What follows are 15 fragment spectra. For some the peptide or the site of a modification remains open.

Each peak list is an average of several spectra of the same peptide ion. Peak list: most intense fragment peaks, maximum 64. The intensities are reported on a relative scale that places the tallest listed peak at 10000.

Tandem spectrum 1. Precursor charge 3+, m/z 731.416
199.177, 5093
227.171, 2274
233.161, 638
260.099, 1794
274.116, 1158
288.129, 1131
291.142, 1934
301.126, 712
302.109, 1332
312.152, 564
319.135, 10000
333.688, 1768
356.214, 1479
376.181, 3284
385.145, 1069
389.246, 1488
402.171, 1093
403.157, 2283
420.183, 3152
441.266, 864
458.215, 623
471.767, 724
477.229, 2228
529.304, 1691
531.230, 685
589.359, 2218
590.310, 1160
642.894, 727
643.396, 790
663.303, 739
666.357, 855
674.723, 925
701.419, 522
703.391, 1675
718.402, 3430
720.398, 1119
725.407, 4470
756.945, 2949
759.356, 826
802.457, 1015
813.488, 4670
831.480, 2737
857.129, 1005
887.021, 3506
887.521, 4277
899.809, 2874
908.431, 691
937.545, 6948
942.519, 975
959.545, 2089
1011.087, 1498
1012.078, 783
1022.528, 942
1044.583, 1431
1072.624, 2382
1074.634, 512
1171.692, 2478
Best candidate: NGFTFLDLIVIQIESLNKK [very high, 99%]
Theoretical neutral mass: 2191.2253 Da
Bonds covered: 13 of 18
Assignments: 319.135 is b3 | 937.545 is y16(2+) | 199.177 is internal LI-28 | 813.488 is y14(2+) | 725.407 is precursor-18(3+) | 887.521 is y15(2+) M+1 | 887.021 is y15(2+) | 718.402 is y6 | 376.181 is internal FLD | 420.183 is b4 | 756.945 is y13(2+) | 831.480 is y7 | 1171.692 is y10 | 1072.624 is y9 | 403.157 is b4-17 | 227.171 is internal LI | 477.229 is internal TFLD | 589.359 is y5 | 959.545 is y8 | 291.142 is a3 | 1011.087 is y17(2+) | 389.246 is y3 | 302.109 is b3-17 | 402.171 is b4-18 | 942.519 is y8-17 | 441.266 is internal DLIV | 643.396 is y11(2+) M+1 | 663.303 is b6-17 | 642.894 is y11(2+) | 471.767 is y8-17(2+) | 301.126 is b3-18 | 908.431 is b8 | 458.215 is internal QIES

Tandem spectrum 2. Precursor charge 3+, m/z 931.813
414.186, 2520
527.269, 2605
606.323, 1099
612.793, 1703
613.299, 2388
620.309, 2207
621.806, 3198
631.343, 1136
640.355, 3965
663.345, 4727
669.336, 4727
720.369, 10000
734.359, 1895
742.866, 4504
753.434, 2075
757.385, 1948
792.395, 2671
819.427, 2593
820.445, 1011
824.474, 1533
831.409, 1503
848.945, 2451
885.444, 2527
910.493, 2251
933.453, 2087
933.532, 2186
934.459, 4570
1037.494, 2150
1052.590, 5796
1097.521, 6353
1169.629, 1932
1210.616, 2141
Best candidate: M(ox)PGVLGSVQQQTIEVLYDVGGGAVGFR [high, 90%]
Theoretical neutral mass: 2792.4167 Da
Bonds covered: 9 of 26
Assignments: 720.369 is y8 | 1097.521 is y11 | 663.345 is y7 | 934.459 is y10 | 819.427 is y9 | 885.444 is b9 | 1210.616 is y12 | 757.385 is b8 | 606.323 is y6

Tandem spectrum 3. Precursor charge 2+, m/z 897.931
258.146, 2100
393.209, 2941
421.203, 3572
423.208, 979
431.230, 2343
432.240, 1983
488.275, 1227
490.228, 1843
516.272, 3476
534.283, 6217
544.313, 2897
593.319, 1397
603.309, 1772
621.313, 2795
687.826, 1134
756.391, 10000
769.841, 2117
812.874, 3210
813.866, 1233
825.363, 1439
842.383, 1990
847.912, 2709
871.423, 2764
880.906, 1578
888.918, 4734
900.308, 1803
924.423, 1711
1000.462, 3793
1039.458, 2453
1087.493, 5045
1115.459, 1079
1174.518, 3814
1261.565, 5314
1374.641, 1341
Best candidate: LGSYLSSSEDPDIHFK [very high, 99%]
Theoretical neutral mass: 1793.8472 Da
Bonds covered: 11 of 15
Assignments: 756.391 is y6 | 534.283 is b5 | 1261.565 is y11 | 1087.493 is y9 | 888.918 is precursor-18(2+) | 1174.518 is y10 | 1000.462 is y8 | 421.203 is b4 | 516.272 is b5-18 | 812.874 is y14(2+) | 393.209 is a4 | 544.313 is y4 | 621.313 is b6 | 871.423 is y7 | 1039.458 is b10 | 431.230 is y3 | 258.146 is b3 | 603.309 is b6-18 | 924.423 is b9 | 593.319 is a6 | 1374.641 is y12 | 687.826 is y12(2+)

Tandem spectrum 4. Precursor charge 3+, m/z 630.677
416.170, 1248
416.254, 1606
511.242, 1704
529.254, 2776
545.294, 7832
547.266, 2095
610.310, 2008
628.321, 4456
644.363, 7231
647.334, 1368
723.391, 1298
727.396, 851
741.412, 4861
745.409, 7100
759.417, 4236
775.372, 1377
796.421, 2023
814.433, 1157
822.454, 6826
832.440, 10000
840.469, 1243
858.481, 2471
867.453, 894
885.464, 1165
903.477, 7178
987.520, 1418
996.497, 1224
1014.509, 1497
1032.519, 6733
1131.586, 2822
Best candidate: LVSGSTTLVEASTVEQIR [high, 90%]
Theoretical neutral mass: 1889.0106 Da
Bonds covered: 7 of 17
Assignments: 832.440 is y7 | 644.363 is y5 | 903.477 is y8 | 745.409 is y6 | 1032.519 is y9 | 628.321 is b7-18 | 759.417 is b8 | 1131.586 is y10 | 858.481 is b9 | 416.254 is y3 | 1014.509 is y9-18 | 987.520 is b10 | 840.469 is b9-18 | 885.464 is y8-18 | 814.433 is y7-18 | 727.396 is y6-18

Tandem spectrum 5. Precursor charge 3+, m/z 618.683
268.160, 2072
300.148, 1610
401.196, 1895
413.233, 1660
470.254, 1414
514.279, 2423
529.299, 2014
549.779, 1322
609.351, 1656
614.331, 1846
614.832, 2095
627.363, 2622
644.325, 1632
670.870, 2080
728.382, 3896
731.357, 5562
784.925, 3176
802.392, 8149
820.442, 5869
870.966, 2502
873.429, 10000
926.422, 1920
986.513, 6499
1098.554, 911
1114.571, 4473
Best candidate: LTALDIIQLAASDEKPR [very high, 99%]
Theoretical neutral mass: 1853.0258 Da
Bonds covered: 13 of 16
Assignments: 873.429 is y8 | 802.392 is y7 | 986.513 is y9 | 820.442 is y15(2+) | 731.357 is y6 | 1114.571 is y10 | 728.382 is y13(2+) | 784.925 is y14(2+) | 627.363 is b6 | 870.966 is y16(2+) | 514.279 is b5 | 614.832 is y11(2+) M+1 | 670.870 is y12(2+) | 268.160 is b3-18 | 529.299 is y4 | 401.196 is internal TALD | 614.331 is y11(2+) | 413.233 is internal ALDI | 609.351 is b6-18 | 644.325 is y5 | 300.148 is internal ALD | 470.254 is internal DIIQ

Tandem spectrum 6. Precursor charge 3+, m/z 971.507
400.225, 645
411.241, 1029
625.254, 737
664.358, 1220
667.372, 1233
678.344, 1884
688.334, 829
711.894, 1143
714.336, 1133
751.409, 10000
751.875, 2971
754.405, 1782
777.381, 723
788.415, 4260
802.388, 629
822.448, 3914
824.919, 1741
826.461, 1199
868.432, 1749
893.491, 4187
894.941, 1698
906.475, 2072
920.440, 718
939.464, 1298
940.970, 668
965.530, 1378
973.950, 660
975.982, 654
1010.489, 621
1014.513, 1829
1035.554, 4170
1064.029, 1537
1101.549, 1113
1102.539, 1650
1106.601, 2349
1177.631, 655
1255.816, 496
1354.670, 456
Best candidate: PPPPASLQPESPGVFFSAAAAAAPLGTAHR [high, 90%]
Theoretical neutral mass: 2911.4981 Da
Bonds covered: 10 of 29
Assignments: 751.409 is y7 | 788.415 is b8 | 893.491 is y9 | 1035.554 is y11 | 822.448 is y8 | 1106.601 is y12 | 906.475 is y19(2+) | 1014.513 is b10 | 868.432 is b9-17 | 1101.549 is b11 | 940.970 is y20-18(2+) | 1177.631 is y13 | 1354.670 is b14

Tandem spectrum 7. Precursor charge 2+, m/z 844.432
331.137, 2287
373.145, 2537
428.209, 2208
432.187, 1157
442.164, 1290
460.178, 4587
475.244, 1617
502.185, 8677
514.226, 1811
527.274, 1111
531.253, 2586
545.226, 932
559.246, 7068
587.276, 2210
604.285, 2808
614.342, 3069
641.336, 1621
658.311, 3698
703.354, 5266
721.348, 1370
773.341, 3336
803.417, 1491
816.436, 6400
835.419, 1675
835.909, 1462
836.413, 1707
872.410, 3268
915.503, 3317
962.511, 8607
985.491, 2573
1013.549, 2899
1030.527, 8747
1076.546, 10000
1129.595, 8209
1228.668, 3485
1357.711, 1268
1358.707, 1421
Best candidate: MGAAEVVDVLVEDAAAK [very high, 99%]
Theoretical neutral mass: 1686.8498 Da
Bonds covered: 9 of 16
Assignments: 1030.527 is y10 | 1129.595 is y11 | 559.246 is b6 | 816.436 is y8 | 703.354 is y7 | 460.178 is b5 | 658.311 is b7 | 1228.668 is y12 | 773.341 is b8 | 915.503 is y9 | 872.410 is b9 | 604.285 is y6 | 531.253 is a6 | 985.491 is b10 | 331.137 is b4 | 836.413 is precursor-17(2+) M+1 | 835.419 is precursor-18(2+) | 475.244 is y5 | 835.909 is precursor-17(2+) | 1358.707 is y13 M+1 | 442.164 is b5-18 | 1357.711 is y13 | 432.187 is a5

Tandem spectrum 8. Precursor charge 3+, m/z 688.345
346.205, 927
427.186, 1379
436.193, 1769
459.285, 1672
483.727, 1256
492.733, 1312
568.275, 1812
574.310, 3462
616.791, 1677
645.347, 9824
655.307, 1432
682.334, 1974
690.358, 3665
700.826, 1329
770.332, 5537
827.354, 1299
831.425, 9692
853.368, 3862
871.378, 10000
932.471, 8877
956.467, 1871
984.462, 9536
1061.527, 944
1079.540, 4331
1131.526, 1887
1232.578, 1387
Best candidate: NRPEASDTLFTWADLQAK [very high, 99%]
Theoretical neutral mass: 2062.0120 Da
Bonds covered: 11 of 17
Assignments: 871.378 is b8 | 645.347 is y6 | 831.425 is y7 | 984.462 is b9 | 932.471 is y8 | 770.332 is b7 | 1079.540 is y9 | 853.368 is b8-18 | 574.310 is y5 | 682.334 is precursor-18(3+) | 1131.526 is b10 | 956.467 is a9 | 568.275 is b5 | 436.193 is b8(2+) | 616.791 is b11(2+) | 459.285 is y4 | 655.307 is b6 | 1232.578 is b11 | 427.186 is b8-18(2+) | 700.826 is b12-18(2+) | 492.733 is b9(2+) | 483.727 is b9-18(2+) | 1061.527 is y9-18 | 346.205 is y3

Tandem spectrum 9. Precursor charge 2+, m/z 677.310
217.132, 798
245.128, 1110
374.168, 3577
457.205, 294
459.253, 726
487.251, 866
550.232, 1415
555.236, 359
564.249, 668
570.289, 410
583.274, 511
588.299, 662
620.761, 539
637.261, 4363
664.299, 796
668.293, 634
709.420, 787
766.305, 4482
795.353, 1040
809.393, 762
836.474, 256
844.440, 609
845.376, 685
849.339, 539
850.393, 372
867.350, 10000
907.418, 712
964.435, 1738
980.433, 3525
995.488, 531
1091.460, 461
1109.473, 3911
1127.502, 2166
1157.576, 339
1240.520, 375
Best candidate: LMEITESSQC(cam)R [very high, 99%]
Theoretical neutral mass: 1352.6064 Da
Bonds covered: 7 of 10
Assignments: 867.350 is y7 | 766.305 is y6 | 637.261 is y5 | 1109.473 is y9 | 374.168 is b3 | 980.433 is y8 | 550.232 is y4 | 245.128 is b2 | 487.251 is b4 | 217.132 is a2 | 459.253 is a4 | 588.299 is b5 | 668.293 is precursor-18(2+) | 849.339 is y7-18 | 620.761 is y10(2+) | 1091.460 is y9-18 | 570.289 is b5-18 | 1240.520 is y10 | 555.236 is y9(2+)

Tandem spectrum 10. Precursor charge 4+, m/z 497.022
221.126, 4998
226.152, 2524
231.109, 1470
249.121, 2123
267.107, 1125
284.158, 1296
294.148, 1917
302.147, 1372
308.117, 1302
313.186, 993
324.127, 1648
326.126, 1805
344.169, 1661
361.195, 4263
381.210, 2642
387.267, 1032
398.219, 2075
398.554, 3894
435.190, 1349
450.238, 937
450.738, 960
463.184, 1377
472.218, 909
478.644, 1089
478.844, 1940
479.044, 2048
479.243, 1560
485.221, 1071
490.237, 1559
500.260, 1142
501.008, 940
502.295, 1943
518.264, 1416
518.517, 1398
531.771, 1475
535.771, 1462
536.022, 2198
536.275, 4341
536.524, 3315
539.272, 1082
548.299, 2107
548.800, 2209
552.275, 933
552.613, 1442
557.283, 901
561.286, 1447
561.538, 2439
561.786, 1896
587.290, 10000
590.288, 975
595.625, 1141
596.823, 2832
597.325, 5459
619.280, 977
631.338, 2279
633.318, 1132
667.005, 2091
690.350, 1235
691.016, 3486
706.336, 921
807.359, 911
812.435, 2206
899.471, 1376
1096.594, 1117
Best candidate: NKDNLGGDKLVTVEDIVR [low, 60%]
Assignments: 631.338 is y5 | 502.295 is y4 | 284.158 is b5-18(2+) | 387.267 is y3 | 472.218 is b4

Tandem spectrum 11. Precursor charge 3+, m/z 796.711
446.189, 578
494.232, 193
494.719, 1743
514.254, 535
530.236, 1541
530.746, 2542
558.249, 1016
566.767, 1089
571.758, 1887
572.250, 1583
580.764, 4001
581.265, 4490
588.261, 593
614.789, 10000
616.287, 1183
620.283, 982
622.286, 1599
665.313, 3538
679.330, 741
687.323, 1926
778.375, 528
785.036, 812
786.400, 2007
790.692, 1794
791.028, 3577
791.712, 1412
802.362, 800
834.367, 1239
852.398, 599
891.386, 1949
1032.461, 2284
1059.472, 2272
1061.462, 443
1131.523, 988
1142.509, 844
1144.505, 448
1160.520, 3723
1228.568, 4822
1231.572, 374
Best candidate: LNEHQPN(deam)GPATPVDMVVDYYK [very high, 98%]
Theoretical neutral mass: 2387.1104 Da
Bonds covered: 12 of 20
Assignments: 614.789 is y10(2+) | 1228.568 is y10 | 581.265 is b11(2+) M+1 | 580.764 is b11(2+) | 1160.520 is b11 | 791.028 is precursor-17(3+) | 665.313 is y11(2+) | 1032.461 is y8 | 1059.472 is b10 | 786.400 is y6 | 891.386 is b8 | 687.323 is y5 | 571.758 is b11-18(2+) | 790.692 is precursor-18(3+) | 494.719 is b9(2+) | 622.286 is b5 | 572.250 is b11-17(2+) | 530.236 is b10(2+) | 834.367 is b7 | 1131.523 is y9 | 620.283 is b12-18(2+) | 1142.509 is b11-18 | 588.261 is y4 | 446.189 is b8(2+) | 494.232 is b4

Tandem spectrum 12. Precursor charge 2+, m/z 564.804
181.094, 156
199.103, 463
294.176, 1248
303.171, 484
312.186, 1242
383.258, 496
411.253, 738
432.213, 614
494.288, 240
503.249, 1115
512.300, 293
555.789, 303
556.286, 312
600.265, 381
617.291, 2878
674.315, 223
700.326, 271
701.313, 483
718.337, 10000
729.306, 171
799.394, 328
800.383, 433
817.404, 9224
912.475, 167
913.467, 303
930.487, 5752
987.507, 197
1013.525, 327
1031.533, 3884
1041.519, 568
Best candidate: PTIVTNAEGAR [very high, 99%]
Theoretical neutral mass: 1127.5935 Da
Bonds covered: 8 of 10
Assignments: 718.337 is y7 | 817.404 is y8 | 930.487 is y9 | 1031.533 is y10 | 617.291 is y6 | 294.176 is b3-18 | 312.186 is b3 | 503.249 is y5 | 411.253 is b4 | 432.213 is y4 | 383.258 is a4 | 303.171 is y3 | 701.313 is y7-17 | 199.103 is b2 | 800.383 is y8-17 | 600.265 is y6-17 | 799.394 is y8-18 | 1013.525 is y10-18 | 556.286 is precursor-17(2+) | 555.789 is precursor-18(2+) | 913.467 is y9-17 | 512.300 is b5 | 700.326 is y7-18 | 494.288 is b5-18 | 912.475 is y9-18 | 181.094 is b2-18

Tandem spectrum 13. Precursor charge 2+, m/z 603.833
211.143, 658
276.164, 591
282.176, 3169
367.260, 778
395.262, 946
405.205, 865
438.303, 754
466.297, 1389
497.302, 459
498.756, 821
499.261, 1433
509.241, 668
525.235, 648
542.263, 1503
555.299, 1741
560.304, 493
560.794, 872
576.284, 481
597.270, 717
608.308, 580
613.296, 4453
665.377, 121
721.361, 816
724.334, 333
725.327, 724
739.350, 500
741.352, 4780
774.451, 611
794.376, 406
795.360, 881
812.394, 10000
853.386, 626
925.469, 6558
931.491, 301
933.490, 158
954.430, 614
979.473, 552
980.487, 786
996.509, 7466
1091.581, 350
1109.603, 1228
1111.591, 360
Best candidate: PLALAQAHETR [very high, 99%]
Theoretical neutral mass: 1205.6517 Da
Bonds covered: 9 of 10
Assignments: 812.394 is y7 | 996.509 is y9 | 925.469 is y8 | 741.352 is y6 | 613.296 is y5 | 282.176 is b3 | 555.299 is y10(2+) | 542.263 is y4 | 466.297 is b5 | 1109.603 is y10 | 395.262 is b4 | 795.360 is y7-17 | 405.205 is y3 | 498.756 is y9(2+) | 367.260 is a4 | 438.303 is a5 | 211.143 is b2 | 525.235 is y4-17 | 276.164 is y2 | 979.473 is y9-17 | 794.376 is y7-18 | 1091.581 is y10-18 | 724.334 is y6-17 | 931.491 is b9 | 665.377 is b7

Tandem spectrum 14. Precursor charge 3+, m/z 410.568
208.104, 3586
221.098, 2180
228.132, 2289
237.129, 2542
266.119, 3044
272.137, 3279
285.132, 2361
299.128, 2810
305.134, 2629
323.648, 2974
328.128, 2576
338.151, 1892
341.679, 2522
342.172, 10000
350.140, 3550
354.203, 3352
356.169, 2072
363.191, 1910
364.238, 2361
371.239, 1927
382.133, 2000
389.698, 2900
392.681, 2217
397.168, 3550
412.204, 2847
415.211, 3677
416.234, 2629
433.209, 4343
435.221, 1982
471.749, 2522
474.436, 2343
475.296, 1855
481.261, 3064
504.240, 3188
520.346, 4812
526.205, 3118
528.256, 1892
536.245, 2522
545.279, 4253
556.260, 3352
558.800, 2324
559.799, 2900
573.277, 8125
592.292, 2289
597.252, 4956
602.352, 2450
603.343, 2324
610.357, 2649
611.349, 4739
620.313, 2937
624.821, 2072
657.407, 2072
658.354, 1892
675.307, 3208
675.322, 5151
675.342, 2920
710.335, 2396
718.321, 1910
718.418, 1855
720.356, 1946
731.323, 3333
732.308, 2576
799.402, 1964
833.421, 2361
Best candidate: LHQGHHLFLK [high, 90%]
Theoretical neutral mass: 1228.6829 Da
Bonds covered: 4 of 9
Assignments: 573.277 is b5 | 520.346 is y4 | 545.279 is a5 | 556.260 is b5-17 | 412.204 is b7(2+) | 710.335 is b6 | 558.800 is y9(2+) | 657.407 is y5

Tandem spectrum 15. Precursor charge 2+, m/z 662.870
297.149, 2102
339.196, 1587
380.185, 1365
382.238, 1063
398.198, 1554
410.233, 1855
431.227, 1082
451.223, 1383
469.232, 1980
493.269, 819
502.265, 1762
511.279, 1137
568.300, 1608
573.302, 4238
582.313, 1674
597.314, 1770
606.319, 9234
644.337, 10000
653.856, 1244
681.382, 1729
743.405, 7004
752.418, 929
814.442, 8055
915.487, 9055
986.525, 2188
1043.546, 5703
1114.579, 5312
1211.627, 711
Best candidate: LPAGATAVAAAAGAGR [very high, 99%]
Theoretical neutral mass: 1323.7259 Da
Bonds covered: 11 of 15
Assignments: 644.337 is y8 | 606.319 is y15(2+) | 915.487 is y11 | 814.442 is y10 | 743.405 is y9 | 1043.546 is y13 | 1114.579 is y14 | 573.302 is y7 | 986.525 is y12 | 297.149 is internal PAGA | 469.232 is internal PAGATA | 410.233 is b5 | 597.314 is y15-18(2+) | 502.265 is y6 | 681.382 is b8 | 582.313 is b7 | 339.196 is b4 | 398.198 is internal PAGAT | 653.856 is precursor-18(2+) | 511.279 is b6 | 431.227 is y5 | 382.238 is a5 | 752.418 is b9 | 493.269 is b6-18 | 1211.627 is y15

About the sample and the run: Sample source (organism): Zea mays. Peptides were fragmented with CID.